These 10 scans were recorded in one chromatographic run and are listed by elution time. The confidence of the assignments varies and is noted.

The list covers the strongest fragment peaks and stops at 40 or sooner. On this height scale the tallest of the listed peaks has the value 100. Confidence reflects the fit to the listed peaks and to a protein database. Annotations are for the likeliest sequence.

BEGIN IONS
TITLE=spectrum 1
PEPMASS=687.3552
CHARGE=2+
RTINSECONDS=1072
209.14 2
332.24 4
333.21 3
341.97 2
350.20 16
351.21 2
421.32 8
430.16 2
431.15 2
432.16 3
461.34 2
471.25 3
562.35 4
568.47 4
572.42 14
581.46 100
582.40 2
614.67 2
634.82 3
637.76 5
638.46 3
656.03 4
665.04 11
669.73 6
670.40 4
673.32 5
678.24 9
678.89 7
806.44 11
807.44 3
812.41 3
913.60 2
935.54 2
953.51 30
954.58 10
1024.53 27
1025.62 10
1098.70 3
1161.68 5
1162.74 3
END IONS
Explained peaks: 461.34 y3+ +K[Carbamidomethyl]EK | 562.35 y4+ +T | 806.44 y6+ +DE | 953.51 y7+ +F | 1024.53 y8+ +A | 1161.68 y9+ +H | 581.46 y9++ | 350.20 b3+ +VIH | 421.32 b4+ +A | 568.47 b5+ +F | 812.41 b7+ +DE | 913.60 b8+ +T | 1098.70 b9+ +K[Carbamidomethyl] | 673.32 y5-H2O+ | 935.54 y7-H2O+ | 572.42 y9-H2O++ | 332.24 b3-H2O+ | 678.24 parent-H2O++ | 351.21 b3+ isotope | 807.44 y6+ isotope | 954.58 y7+ isotope | 1025.62 y8+ isotope | 1162.74 y9+ isotope
Putative peptide: VIHAFDETK[Carbamidomethyl]EK
Assignment confidence: 65%
Alternative assignments: VIHAFDETKE[Carbamidomethyl]K (prob. 10%)
Same sequence; the site is what is uncertain.

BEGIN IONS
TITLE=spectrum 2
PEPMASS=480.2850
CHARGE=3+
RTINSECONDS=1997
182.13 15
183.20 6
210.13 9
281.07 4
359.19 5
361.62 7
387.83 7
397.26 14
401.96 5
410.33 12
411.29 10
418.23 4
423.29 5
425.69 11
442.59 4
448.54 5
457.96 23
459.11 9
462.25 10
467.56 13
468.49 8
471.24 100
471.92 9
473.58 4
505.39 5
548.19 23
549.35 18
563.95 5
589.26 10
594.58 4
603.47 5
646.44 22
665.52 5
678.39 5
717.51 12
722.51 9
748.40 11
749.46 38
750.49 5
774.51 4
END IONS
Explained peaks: 589.26 y5+ | 646.44 y6+ +G | 717.51 y7+ +A | 359.19 y7++ | 774.51 y8+ +G | 387.83 y8++ | 423.29 y9++ +A | 665.52 b6+ | 722.51 b7+ +G | 397.26 b8++ +A | 425.69 b9++ +G | 603.47 b12++ +INQ | 471.24 y10-H2O++ or y10-NH3++
Putative peptide: [Carbamidomethyl]-KPVVLAGAGINQSK
Assignment confidence: 20%
Alternative assignments: K[Carbamidomethyl]PVVLAGAGINQSK (prob. 10%)
Same sequence; the site is what is uncertain.

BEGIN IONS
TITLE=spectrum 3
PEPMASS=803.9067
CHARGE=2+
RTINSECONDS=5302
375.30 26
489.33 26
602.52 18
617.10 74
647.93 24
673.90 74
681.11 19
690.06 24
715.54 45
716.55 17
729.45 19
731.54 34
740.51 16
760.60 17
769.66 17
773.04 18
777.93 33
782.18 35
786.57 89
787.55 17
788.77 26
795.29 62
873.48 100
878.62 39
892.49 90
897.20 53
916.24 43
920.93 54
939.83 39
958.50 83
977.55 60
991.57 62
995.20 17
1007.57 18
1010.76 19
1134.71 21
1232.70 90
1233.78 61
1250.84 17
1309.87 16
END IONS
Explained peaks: 375.30 y3+ +DLK | 489.33 y4+ +N | 602.52 y5+ +I | 715.54 y6+ +I | 958.50 y8+ +DQ | 1250.84 y10+ +YE | 690.06 y11++ +Q | 681.11 y11-H2O++ | 873.48 b7-H2O+ | 795.29 parent-NH3++ | 716.55 y6+ isotope
Putative peptide: VQQYEDQIINDLK as its M+1 isotope
Assignment confidence: 70%
Alternative assignments: VQ[Deamidated]QYEDQIINDLK (prob. 10%); VQQ[Deamidated]YEDQIINDLK (prob. 5%)
Protein's organism: Staphylococcus aureus

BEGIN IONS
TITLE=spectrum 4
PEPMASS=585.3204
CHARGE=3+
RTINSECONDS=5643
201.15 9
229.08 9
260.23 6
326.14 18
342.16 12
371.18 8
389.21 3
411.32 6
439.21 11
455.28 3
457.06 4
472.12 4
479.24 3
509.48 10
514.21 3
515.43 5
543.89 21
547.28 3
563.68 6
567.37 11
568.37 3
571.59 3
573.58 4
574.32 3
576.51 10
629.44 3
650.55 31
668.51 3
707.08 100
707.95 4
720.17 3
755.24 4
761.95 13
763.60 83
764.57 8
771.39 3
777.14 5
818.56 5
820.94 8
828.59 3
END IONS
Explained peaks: 260.23 y2+ +IK | 389.21 y3+ +E | 515.43 y8++ | 543.89 y9++ +G | 650.55 y11++ +NV | 707.08 y12++ +L | 763.60 y13++ +I | 509.48 y13+++ | 229.08 b2+ +DL | 342.16 b3+ +I | 455.28 b4+ +L | 668.51 b6+ +NV | 371.18 y3-H2O+ | 567.37 y5-H2O+ | 479.24 b9-H2O++ | 576.51 b10-H2O++ | 201.15 a2+
Putative peptide: DLILNVGYSH[Carbamidomethyl]PVEIK
Assignment confidence: 70%

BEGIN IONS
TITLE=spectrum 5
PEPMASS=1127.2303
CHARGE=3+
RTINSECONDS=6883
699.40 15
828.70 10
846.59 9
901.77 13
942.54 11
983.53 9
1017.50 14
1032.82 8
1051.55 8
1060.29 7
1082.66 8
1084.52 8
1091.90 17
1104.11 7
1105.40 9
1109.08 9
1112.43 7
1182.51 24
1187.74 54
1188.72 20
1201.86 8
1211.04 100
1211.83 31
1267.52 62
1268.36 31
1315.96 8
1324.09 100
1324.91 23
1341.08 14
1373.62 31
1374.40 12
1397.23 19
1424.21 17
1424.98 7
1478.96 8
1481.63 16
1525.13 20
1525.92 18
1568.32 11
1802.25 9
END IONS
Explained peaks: 699.40 y6+ | 1187.74 y10+ | 1315.96 y11+ +K | 1478.96 y12+ +Y | 1802.25 y15+ +PLL | 901.77 y15++ | 1051.55 y17++ +HY | 1182.51 y19++ +C[Carbamidomethyl]T | 1211.04 y20++ +G | 1267.52 y21++ +L | 1324.09 y22++ +I | 1373.62 y23++ +V | 1424.21 y24++ +T | 1481.63 y25++ +D | 1525.13 y26++ +S | 1060.29 y27+++ +E | 846.59 b8+ | 1032.82 b18++ | 1341.08 b23++ | 1188.72 y10+ isotope
Putative peptide: NSESDTVILGC[Carbamidomethyl]THYPLLYKPIYDYFGGKK as its M+1 isotope
Assignment confidence: 90%
Alternative assignments: N[Deamidated]SESDTVILGC[Carbamidomethyl]THYPLLYKPIYDYFGGKK (prob. 5%)
Deamidation and a 13C precursor both add about 1 Da.
Backbone bonds with an ion: 15 of 28
Protein's organism: Staphylococcus aureus

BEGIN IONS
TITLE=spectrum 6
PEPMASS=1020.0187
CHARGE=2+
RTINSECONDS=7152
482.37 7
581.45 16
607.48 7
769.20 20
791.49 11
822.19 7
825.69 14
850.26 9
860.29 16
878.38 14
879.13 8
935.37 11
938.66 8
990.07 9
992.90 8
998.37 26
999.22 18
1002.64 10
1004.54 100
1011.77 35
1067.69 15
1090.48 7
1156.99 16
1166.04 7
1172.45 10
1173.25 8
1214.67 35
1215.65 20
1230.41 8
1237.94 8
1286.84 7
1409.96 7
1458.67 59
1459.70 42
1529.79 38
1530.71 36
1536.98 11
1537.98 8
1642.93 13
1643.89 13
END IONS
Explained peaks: 938.66 y8+ | 1067.69 y9+ +E | 1214.67 y10+ +F | 1458.67 y12+ +N[Deamidated]E | 1529.79 y13+ +A | 1642.93 y14+ +L | 822.19 y14++ | 878.38 y15++ +I | 935.37 y16++ +I | 825.69 b8+ | 482.37 a5+ | 581.45 y5+ or b6+ | 1215.65 y10+ isotope | 1459.70 y12+ isotope | 1530.71 y13+ isotope | 1643.89 y14+ isotope
Putative peptide: VAIILAN[Deamidated]EFEDIEYSSPK
Assignment confidence: 95%
Backbone bonds with an ion: 8 of 17
Protein's organism: Staphylococcus aureus

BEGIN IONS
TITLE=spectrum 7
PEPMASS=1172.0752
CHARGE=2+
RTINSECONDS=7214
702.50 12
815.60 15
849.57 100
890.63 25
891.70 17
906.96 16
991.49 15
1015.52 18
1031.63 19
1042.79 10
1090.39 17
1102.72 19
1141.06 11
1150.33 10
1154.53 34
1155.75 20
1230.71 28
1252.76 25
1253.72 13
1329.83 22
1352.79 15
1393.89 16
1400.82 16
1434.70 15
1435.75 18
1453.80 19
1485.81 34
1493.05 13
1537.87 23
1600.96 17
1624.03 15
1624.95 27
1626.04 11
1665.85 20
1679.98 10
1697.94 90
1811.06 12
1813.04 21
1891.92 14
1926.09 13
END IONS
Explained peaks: 890.63 y8+ | 1253.72 y11+ +N[Deamidated]FT | 1400.82 y12+ +F | 1537.87 y13+ +H | 1624.95 y14+ +S | 1811.06 y16+ +SV | 1042.79 y18++ +WS | 1352.79 b12+ | 1453.80 b13+ +T | 1665.85 b15+ +PD | 1891.92 b17+ +LI | 1435.75 b13-H2O+ | 891.70 y8+ isotope | 1626.04 y14+ isotope
Putative peptide: TGTWSSVSHFN[Deamidated]FTPDLITFGK
Assignment confidence: 85%
Backbone bonds with an ion: 10 of 20
Protein's organism: Staphylococcus aureus

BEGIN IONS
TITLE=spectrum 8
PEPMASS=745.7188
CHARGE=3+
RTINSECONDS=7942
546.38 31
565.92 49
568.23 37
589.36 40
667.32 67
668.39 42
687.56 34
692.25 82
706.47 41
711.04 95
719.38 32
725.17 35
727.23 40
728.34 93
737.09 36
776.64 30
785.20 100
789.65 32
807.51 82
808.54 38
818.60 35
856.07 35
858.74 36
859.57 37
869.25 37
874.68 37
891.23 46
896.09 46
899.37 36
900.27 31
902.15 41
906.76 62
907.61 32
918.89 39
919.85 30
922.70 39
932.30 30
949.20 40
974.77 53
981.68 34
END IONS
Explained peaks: 589.36 y5+ | 789.65 y7+ +SL | 785.20 y14++ | 981.68 y17++ +FFV | 568.23 b4+ | 667.32 b5+ +V | 546.38 b9++ | 874.68 b15++ | 974.77 b17++ +EA
Putative peptide: [Carbamidomethyl]-TDFFVPNNVQVQSLTEAIR
Assignment confidence: 40%

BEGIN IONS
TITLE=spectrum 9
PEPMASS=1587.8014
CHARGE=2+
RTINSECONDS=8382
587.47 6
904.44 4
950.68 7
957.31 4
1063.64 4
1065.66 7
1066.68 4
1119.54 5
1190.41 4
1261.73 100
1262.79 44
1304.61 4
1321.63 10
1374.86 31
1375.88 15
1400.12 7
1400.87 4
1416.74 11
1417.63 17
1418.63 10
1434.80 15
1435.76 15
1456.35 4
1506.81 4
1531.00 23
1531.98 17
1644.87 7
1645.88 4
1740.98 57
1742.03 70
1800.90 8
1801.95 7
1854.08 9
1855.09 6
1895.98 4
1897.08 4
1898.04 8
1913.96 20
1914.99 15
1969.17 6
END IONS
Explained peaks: no assignments
Putative peptide: no reliable match

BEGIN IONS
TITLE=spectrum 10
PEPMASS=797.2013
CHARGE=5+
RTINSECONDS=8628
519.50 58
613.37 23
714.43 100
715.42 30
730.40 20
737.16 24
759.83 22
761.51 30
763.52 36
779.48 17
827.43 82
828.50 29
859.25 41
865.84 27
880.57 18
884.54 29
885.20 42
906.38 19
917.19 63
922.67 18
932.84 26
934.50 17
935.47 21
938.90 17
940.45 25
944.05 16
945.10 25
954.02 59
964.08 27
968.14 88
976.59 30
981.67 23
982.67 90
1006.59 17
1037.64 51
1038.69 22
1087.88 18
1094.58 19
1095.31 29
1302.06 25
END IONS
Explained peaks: 613.37 y5+ | 714.43 y6+ +T | 827.43 y7+ +I | 940.45 y8+ +L | 1037.64 y9+ +P | 519.50 y9++ | 945.10 y24+++ | 1006.59 b17++ | 1302.06 b22++ | 906.38 b23+++ +L | 982.67 b25+++ +ND | 730.40 b7-H2O+ | 976.59 b9-H2O+ or b25-H2O+++ | 715.42 y6+ isotope | 828.50 y7+ isotope | 1038.69 y9+ isotope
Putative peptide: LGFEN[Deamidated]GEVFREPLVEFFYKNDALNDPLITDDHVK
Assignment confidence: 70%
Alternative assignments: LGFENGEVFREPLVEFFYKNDALNDPLITDDHVK as its M+1 isotope (prob. 20%)
Deamidation and a 13C precursor both add about 1 Da.
Protein's organism: Staphylococcus aureus

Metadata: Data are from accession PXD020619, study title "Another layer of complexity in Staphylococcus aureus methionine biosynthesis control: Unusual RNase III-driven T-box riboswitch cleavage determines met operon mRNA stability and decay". The analysed material came from Staphylococcus aureus subsp. aureus str. Newman. Experimental condition: strain: Newman; material: cells; medium: chemically defined medium without methionine; treatment: methionine addition after methionine deprivation; dose: 10 mM methionine; time: 240 min after methionine addition; method: Orbitrap Elite, label-free. Protease used: trypsin. Which fragmentation method? CID. MS2 resolution: low (0.5 m/z tolerance).